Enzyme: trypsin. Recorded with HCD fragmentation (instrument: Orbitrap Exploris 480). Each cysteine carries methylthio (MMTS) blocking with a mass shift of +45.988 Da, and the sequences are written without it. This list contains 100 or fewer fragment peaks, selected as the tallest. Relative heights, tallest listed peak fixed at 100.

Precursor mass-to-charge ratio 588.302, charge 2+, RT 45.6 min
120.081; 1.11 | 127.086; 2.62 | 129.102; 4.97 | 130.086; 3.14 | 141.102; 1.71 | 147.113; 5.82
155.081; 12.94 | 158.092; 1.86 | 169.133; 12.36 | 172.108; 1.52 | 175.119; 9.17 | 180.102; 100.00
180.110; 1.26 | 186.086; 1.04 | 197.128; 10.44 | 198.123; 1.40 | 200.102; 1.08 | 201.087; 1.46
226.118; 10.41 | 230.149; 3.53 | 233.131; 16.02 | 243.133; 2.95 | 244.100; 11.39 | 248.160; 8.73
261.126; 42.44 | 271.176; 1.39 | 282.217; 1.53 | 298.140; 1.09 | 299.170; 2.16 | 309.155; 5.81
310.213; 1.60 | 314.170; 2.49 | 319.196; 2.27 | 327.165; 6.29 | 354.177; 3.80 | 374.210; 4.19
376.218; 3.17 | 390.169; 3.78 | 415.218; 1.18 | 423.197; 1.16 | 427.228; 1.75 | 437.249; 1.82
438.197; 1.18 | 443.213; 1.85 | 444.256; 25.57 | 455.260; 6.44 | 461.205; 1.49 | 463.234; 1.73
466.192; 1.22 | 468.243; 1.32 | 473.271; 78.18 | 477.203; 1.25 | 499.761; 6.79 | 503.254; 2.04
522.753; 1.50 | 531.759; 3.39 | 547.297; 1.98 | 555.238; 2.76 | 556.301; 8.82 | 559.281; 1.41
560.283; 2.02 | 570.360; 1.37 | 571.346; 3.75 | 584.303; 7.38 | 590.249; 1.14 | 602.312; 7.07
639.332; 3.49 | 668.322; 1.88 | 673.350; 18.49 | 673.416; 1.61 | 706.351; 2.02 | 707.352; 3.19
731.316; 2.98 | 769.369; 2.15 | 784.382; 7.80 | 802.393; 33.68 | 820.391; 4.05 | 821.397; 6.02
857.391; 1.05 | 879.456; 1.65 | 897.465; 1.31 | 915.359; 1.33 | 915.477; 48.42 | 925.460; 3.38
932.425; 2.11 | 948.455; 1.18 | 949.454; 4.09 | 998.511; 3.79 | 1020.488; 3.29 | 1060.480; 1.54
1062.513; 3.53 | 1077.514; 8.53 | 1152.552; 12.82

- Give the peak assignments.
  y5 (473.27) | y9 (915.48) | b2 (261.13) | y8 (802.39) | y7 (673.35) | a2 (233.13) | internal PG (155.08) | b2-CH4SO (197.13) | internal PGA (226.12) | precursor-CH4SO^2 (556.30) | y2 (248.16) | y8-H2O (784.38) | y6-H2O (584.30) | y6 (602.31) | y10-CH4SO^2 (499.76) | y5-H2O (455.26) | internal PGAT (327.17) | y1 (147.11) | y1-H2O (129.10) | b3 (374.21) | y10-CH4SO (998.51) | internal M[Oxidation]IE (390.17) | y2-H2O (230.15) | y10 (1062.51) | b6-CH4SO (639.33) | y10^2 (531.76) | y4 (376.22) | y1-NH3 (130.09) | internal IE (243.13) | internal PG-CO (127.09) | internal IEA (314.17) | y3 (319.20) | b4 (503.25) | internal IEAE (443.21) | b3-CH4SO (310.21) | y10-H2O^2 (522.75) | internal M[Oxidation]IEA (461.21) | internal EA (201.09) | y9-H2O (897.47) | internal AEP (298.14)

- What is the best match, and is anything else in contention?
  1. IM[Oxidation]IEAEPGATK (prob. 0.99)

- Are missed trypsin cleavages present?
  No missed cleavages.

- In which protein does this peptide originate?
  Rab-GAP TBC domain-containing protein (AXG93_1054s1580, A0A176WPY1), residues 107 to 117 (other genes whose proteins hold it: 1).

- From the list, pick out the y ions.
  y1, y2, y3, y4, y5, y6, y7, y8, y9 and y10.

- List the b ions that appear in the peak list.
  b2, b3 and b4.